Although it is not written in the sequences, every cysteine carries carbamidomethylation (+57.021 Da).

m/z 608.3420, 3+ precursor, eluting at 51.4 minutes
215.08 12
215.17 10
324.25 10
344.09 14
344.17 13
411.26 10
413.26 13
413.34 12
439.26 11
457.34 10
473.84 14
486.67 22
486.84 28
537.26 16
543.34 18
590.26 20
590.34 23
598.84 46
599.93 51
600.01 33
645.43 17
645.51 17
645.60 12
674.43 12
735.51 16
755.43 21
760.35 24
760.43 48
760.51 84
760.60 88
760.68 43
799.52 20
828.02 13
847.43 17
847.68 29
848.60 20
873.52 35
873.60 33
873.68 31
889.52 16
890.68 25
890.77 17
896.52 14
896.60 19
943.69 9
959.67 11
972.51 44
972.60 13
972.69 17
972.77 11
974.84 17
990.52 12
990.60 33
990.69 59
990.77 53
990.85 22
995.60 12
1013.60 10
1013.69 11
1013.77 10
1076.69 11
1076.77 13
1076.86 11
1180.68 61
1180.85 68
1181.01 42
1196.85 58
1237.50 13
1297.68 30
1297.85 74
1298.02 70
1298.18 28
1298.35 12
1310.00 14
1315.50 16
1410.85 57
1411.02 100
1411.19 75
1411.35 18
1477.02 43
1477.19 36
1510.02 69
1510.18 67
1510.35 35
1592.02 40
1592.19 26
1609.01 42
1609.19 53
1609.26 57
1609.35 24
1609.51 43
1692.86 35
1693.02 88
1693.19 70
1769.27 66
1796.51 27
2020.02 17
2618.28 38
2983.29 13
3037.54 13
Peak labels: none
Peptide call: none found

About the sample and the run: Species in the dataset: Mycoplasmoides genitalium G37 and Mycoplasma mycoides subsp. capri str. GM12. Experimental condition: strain: JCVI-Syn3A; material: membrane-enriched cell fraction; genotype: synthetic minimal genome; medium: SP4 medium with 3 mg/mL maltose; time: stationary phase; extract: trypsin/Lys-C digest, C18 cleanup. Digestion protease: trypsin. Mass spectrometer: LTQ Orbitrap Velos Pro. Fragment masses are of low resolution, good to about 0.5 m/z.